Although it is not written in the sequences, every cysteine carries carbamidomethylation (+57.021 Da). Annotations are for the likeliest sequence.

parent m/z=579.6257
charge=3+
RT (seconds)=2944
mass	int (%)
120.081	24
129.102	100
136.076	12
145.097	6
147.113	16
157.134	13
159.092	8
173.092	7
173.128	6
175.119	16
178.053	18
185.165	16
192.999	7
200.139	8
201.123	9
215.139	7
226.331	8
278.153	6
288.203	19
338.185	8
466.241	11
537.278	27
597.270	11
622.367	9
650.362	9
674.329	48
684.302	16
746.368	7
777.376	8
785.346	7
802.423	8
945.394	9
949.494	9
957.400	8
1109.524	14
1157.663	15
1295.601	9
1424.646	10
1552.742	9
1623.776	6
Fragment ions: [(175.119, "y1"), (288.203, "y2"), (674.329, "y5"), (802.423, "y6"), (949.494, "y7"), (1109.524, "y8"), (1295.601, "y9"), (1424.646, "y10"), (1552.742, "y11"), (1623.776, "y12"), (466.241, "y7-H2O 2+"), (157.134, "a2"), (120.081, "Imm-F"), (159.092, "Imm-W")]
Proposed sequence: LAKEWCFKPCEIR (0.99)
Modifications: only the fixed ones | Formula: C78H121N21O20S2 | Theoretical neutral mass: 1735.8538 Da | Mass error: +0.8 ppm | Bond coverage: 10 of 12 | Taxon: Rattus norvegicus

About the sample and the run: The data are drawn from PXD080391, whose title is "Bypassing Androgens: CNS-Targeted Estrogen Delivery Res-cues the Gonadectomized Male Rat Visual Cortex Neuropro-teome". The biological source of the sample is Rattus norvegicus. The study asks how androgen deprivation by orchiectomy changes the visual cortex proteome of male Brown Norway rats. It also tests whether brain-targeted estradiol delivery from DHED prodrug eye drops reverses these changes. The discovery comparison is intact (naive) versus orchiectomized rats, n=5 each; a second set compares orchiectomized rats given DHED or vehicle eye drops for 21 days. Experimental condition: strain: Brown Norway; material: visual cortex. Protein digestion was performed with trypsin. The spectra were recorded on Orbitrap Exploris 480.